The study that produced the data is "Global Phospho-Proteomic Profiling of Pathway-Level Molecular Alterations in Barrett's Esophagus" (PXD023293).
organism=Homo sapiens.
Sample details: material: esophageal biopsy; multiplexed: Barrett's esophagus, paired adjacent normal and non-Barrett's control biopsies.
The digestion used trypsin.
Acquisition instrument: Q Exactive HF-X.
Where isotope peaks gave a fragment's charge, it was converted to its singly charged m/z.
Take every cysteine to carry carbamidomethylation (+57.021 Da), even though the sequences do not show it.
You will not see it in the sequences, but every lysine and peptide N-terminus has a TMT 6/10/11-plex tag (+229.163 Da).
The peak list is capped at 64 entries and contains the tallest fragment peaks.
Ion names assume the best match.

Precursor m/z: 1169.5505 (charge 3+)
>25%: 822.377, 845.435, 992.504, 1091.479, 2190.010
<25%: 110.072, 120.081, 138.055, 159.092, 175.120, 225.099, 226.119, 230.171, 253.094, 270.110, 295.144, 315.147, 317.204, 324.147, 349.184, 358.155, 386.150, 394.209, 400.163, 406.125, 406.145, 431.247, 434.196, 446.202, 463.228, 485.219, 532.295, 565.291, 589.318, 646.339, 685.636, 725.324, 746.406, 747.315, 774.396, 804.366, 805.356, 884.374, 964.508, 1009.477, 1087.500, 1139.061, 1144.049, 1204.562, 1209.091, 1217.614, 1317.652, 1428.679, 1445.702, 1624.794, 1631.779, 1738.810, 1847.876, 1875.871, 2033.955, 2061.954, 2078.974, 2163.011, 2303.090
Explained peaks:
m/z 175.120: y1+ +R
m/z 349.184: y3+ +SS
m/z 463.228: y4+ +N
m/z 725.324: y6+ +FD
m/z 822.377: y7+ +P
m/z 1091.479: y10+ +PGD
m/z 1204.562: y11+ +L
m/z 1317.652: y12+ +I
m/z 1445.702: y13+ +Q
m/z 1631.779: y14+ +W
m/z 317.204: b1+ +S
m/z 431.247: b2+ +N
m/z 532.295: b3+ +T
m/z 589.318: b4+ +G
m/z 646.339: b5+ +G
m/z 774.396: b6+ +Q
m/z 845.435: b7+ +A
m/z 992.504: b8+ +F
m/z 1217.614: b10+ +PQ
m/z 1738.810: b14+
m/z 1875.871: b15+ +H
m/z 2061.954: b16+ +W
m/z 2190.010: b17+ +Q
m/z 2303.090: b18+ +I
m/z 446.202: y4-NH3+
m/z 804.366: y7-H2O+
m/z 805.356: y7-NH3+
m/z 1428.679: y13-NH3+
m/z 746.406: a6+
m/z 964.508: a8+
m/z 1847.876: a15+
m/z 2033.955: a16+
m/z 225.099: int DH-CO
m/z 226.119: int PQ
m/z 253.094: int DH
m/z 270.110: int PGD
m/z 315.147: int WQ
m/z 324.147: int HW
m/z 386.150: int PQC
m/z 400.163: int FDH
m/z 485.219: int PQCV
m/z 565.291: int HWQI
m/z 747.315: int PQCVFD
m/z 110.072: imm. H
m/z 120.081: imm. F
m/z 159.092: imm. W
m/z 230.171: whole tag
Best hit: SNTGGQAFPQCVFDHWQILPGDPFDNSSR
Probability correct: 99%
Not ruled out: none
Source protein: Elongation factor 2 (EEF2, P13639)
Location: 802-830
Order taken from the database: P9-Q10, C11-D14, P20-D22, F24-D25